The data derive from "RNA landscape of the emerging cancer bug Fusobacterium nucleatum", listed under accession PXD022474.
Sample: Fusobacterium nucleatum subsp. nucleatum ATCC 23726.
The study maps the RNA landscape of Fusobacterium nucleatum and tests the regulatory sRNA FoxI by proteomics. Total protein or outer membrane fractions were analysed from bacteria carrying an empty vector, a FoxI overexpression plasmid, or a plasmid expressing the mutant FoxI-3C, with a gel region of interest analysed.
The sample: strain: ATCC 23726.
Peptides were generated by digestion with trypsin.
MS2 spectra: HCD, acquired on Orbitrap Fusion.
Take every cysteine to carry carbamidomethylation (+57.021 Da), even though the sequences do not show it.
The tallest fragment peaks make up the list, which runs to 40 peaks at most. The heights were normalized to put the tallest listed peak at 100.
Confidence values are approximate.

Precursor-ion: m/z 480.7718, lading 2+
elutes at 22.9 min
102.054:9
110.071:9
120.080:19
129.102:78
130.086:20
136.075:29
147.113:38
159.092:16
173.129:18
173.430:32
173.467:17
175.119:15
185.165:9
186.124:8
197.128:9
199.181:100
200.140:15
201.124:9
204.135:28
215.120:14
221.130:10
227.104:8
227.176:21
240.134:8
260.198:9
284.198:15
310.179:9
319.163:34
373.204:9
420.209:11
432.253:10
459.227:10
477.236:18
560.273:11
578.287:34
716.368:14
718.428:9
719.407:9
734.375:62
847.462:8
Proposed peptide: IIGVTGTN[+0.9840]GK
Estimated confidence: secure, 99%
Calculated mass: 959.5288 Da
Mass error: +0.3 ppm
Intensity explained: 66%
Bonds covered: 9 of 9
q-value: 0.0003
Source protein: UDP-N-acetylmuramoyl-L-alanyl-D-glutamate--2,6-diaminopimelate ligase (murE, Q8R635)
Protein positions: 103-112
Taxon: Fusobacterium nucleatum
Precursor neutral mass: 959.529 Da
Residues whose order the peaks leave open: none
Annotation: 147.113 y1+ | 204.135 y2+ | 319.163 y3+ | 420.209 y4+ | 477.236 y5+ | 578.287 y6+ | 734.375 y8+ | 847.462 y9+ | 227.176 b2+ | 284.198 b3+ | 129.102 y1-H2O+ | 130.086 y1-NH3+ | 186.124 y2-H2O+ | 459.227 y5-H2O+ | 560.273 y6-H2O+ | 716.368 y8-H2O+ | 199.181 a2+ | 173.129 internal-VT-CO | 201.124 internal-VT